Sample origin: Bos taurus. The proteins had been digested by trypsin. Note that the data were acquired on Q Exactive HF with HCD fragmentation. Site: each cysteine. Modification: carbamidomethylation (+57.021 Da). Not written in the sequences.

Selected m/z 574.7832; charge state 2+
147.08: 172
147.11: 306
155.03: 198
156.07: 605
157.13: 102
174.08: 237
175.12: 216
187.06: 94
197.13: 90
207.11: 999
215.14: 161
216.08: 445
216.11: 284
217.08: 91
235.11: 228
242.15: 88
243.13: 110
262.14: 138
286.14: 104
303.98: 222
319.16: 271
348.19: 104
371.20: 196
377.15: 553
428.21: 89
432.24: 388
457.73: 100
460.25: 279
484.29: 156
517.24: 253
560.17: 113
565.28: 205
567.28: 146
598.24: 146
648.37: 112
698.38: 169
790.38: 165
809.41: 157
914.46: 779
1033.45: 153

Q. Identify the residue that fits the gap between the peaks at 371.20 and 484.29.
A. The residue matching the gap of 113.09 is leucine or isoleucine (L/I), residue mass 113.08.

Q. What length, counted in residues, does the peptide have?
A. Its length is 10 residues.

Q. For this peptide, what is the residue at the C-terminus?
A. Lysine, symbol K.

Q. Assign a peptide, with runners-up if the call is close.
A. SFSEDVISHK
Confidence in the match: very high, 99%

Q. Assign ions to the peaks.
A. 207.11 (a2) | 914.46 (y8) | 147.11 (y1) | 235.11 (b2) | 371.20 (y3) | 698.38 (y6) | 809.41 (y7-H2O) | 484.29 (y4) | 457.73 (y8++)